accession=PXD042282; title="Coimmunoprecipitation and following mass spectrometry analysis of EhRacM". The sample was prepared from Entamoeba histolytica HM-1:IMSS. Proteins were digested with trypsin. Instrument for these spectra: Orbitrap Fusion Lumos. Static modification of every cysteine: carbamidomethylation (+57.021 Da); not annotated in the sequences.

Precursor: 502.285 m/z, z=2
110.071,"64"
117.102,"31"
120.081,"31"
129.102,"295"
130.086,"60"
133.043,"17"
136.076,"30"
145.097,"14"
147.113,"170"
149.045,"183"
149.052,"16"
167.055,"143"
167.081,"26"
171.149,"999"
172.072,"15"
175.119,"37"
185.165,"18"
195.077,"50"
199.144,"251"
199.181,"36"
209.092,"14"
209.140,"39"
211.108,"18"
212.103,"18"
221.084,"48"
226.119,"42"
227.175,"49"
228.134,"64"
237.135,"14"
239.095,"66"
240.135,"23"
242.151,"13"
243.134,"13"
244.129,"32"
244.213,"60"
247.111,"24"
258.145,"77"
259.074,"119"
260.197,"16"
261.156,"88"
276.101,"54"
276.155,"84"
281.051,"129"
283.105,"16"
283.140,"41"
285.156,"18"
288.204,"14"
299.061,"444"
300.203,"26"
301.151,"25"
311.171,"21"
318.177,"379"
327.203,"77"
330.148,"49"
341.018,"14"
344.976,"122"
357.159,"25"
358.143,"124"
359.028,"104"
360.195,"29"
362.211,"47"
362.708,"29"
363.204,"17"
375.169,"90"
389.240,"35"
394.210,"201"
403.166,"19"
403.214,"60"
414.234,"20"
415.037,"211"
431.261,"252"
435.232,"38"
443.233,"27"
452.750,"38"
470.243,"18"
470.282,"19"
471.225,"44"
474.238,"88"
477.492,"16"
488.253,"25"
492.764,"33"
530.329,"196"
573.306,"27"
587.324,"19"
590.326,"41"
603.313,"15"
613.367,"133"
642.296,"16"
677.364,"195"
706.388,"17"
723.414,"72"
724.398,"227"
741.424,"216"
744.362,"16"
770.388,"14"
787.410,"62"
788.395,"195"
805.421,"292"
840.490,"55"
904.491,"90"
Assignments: [(129.102, "y1-H2O"), (130.086, "y1-NH3"), (147.113, "y1"), (171.149, "a2"), (172.072, "int(GN)"), (199.144, "b2"), (228.134, "int(VQ)"), (244.129, "y2-NH3"), (247.111, "int(M[Oxidation]V)"), (261.156, "y2"), (276.101, "int(QM[Oxidation])"), (285.156, "int(IGN)"), (301.151, "y3-NH3"), (318.177, "y3"), (327.203, "b3"), (360.195, "int(M[Oxidation]VI)"), (375.169, "int(VQM[Oxidation])"), (403.214, "y7(2+)"), (414.234, "y4-NH3"), (431.261, "y4"), (452.750, "y8(2+)"), (470.282, "p-CH4SO(2+)"), (474.238, "b4"), (488.253, "int(QM[Oxidation]VI)"), (530.329, "y5"), (573.306, "b5"), (613.367, "y6-CH4SO"), (677.364, "y6"), (741.424, "y7-CH4SO"), (788.395, "y7-NH3"), (805.421, "y7"), (840.490, "y8-CH4SO"), (904.491, "y8")]
Call: VVQM[Oxidation]VIGNK
Confidence: 99%
Other candidates: none
Molecular formula: C43H78N12O13S | Intensity explained: 55% | Backbone bonds with an ion: 8 of 8 | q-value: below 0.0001 | Source protein: Small GTPase Rab11B (EHI_107250, A0A8U0WPZ4) | Organism: Entamoeba histolytica | Observed mass: 1002.555 Da